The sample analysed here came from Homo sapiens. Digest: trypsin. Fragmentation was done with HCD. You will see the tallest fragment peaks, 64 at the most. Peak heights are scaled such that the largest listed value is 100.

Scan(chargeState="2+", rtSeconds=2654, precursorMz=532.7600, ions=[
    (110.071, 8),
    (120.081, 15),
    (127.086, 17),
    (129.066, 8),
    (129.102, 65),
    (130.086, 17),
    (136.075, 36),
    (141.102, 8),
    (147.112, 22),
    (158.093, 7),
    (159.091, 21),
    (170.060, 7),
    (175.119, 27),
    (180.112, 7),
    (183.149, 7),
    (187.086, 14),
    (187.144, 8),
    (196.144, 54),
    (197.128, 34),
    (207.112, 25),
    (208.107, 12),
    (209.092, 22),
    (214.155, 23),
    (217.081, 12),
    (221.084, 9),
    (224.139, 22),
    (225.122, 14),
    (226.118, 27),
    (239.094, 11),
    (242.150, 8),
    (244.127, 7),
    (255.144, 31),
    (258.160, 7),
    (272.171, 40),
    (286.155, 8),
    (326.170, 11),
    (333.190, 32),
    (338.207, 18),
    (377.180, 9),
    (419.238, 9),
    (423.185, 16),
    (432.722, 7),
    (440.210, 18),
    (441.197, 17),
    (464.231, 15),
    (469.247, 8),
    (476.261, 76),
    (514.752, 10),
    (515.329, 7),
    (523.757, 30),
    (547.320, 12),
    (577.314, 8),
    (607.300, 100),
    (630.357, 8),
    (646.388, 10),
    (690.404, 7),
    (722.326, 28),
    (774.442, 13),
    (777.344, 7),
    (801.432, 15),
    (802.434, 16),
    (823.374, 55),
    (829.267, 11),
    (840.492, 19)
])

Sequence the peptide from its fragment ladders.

The precursor has m/z 532.7600 and charge 2+, which gives a neutral mass of 1063.505 Da.

The y series is read from the C-terminus and starts from water plus a proton (19.018):
y1 175.119: +156.101 = R
y2 272.171: +97.052 = P
y3 419.238: +147.067 = F
y4 476.261: +57.023 = G
y5 607.300: +131.039 = M
y6 722.326: +115.026 = D
y7 823.374: +101.048 = T
From the last y ion to the intact peptide (MH+): 241.14 = a gap consistent with L/I + Q

So far the sequence reads [241.14 Da]TDMGFPR, with masses in place of the unread parts.

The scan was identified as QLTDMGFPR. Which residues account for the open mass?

- QL: calculated 241.143, observed 241.14
Peptide mass: 1063.512 Da (calculated).

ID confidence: firm
What each peak is: imm. F = 120.08, y1-NH3 = 158.09, y1 = 175.12, a2 = 214.16, internal TD = 217.08, b2-H2O = 224.14, b2-NH3 = 225.12, b2 = 242.15, y2-NH3 = 255.14, y2 = 272.17, b3-NH3 = 326.17, y3 = 419.24, b4-H2O = 440.21, b4-NH3 = 441.20, y4 = 476.26, p-H2O++ = 523.76, y5 = 607.30, y6 = 722.33, y7 = 823.37